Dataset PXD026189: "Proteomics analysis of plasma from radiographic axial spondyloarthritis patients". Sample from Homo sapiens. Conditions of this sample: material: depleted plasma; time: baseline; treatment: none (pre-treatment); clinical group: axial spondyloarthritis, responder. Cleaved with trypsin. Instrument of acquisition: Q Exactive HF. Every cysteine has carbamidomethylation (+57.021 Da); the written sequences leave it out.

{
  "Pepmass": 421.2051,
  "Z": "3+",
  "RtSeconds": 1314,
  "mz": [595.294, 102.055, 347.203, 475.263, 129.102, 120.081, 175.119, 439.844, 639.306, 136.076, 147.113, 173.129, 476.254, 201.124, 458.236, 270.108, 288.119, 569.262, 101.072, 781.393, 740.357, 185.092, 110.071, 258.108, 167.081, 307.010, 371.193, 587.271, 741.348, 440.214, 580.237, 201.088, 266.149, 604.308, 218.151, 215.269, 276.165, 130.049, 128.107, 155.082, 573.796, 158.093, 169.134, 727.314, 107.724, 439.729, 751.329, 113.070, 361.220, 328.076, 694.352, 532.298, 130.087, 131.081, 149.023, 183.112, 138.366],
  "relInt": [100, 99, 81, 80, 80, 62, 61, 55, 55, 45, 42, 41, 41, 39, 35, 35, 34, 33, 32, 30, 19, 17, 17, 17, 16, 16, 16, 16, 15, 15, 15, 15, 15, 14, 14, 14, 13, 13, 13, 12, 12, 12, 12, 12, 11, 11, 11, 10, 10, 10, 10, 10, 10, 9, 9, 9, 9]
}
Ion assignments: 175.119 [y1], 276.165 [y2], 347.203 [y3], 475.263 [y4], 604.308 [y5], 258.108 [b2], 371.193 [b3], 587.271 [b5], 158.093 [y1-NH3], 458.236 [y4-NH3], 440.214 [b4-H2O], 569.262 [b5-H2O], 101.072 [a1], 270.108 [int. SEA-H2O], 288.119 [int. SEA], 102.055 [imm(E)]
Proposed sequence: QELSEAEQATR, secure
Formula: C50H84N16O22
Intensity explained: 38%
Backbone bonds with an ion: 8 of 10
From protein: Complement C3 (C3, P01024)
Measured neutral mass: 1260.593 Da